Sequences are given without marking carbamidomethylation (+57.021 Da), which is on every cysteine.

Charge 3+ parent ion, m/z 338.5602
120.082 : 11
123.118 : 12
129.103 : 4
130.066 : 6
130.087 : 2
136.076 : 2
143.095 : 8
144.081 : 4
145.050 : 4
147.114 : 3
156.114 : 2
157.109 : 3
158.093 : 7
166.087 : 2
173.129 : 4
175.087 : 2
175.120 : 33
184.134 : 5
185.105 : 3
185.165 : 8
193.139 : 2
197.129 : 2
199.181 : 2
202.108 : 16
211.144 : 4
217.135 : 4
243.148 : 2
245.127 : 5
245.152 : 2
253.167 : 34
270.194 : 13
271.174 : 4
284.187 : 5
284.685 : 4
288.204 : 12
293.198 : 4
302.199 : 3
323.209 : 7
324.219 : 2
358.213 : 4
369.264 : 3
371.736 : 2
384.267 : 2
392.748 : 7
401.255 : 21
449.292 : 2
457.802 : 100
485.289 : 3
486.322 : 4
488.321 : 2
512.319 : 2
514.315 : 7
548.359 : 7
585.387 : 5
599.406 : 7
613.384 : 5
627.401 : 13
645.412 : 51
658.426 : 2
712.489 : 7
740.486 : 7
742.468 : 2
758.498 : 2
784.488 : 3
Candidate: VLRPFLLR
Certainty: 85%
Close rivals: VIRPFILR [5%]; VIRPFLLR [5%]
Chemical formula: C49H84N14O9; Error: +4.1 ppm; Explained intensity: 62%; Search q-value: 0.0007
Ion assignments (best match):
175.12 y1
288.20 y2
548.36 y4
645.41 y5
323.21 y5 2+
401.26 y6 2+
457.80 y7 2+
369.26 b3
613.38 b5
157.11 y1-H2O
158.09 y1-NH3
270.19 y2-H2O
271.17 y2-NH3
384.27 y3-NH3
784.49 y6-NH3
392.75 y6-NH3 2+
449.29 b4-NH3
185.17 a2
585.39 a5
217.14 PF-CO internal
245.13 PF internal
358.21 PFL internal
514.32 LRPF internal
120.08 F immonium

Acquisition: The biological material was derived from Arabidopsis thaliana. Sample conditions: strain: Col-0; genotype: wild type; material: seedlings (cotyledons); treatment: none (no lincomycin); time: 6 days after sowing; extract: soluble protein fraction. Enzyme: trypsin. The data come from Q Exactive.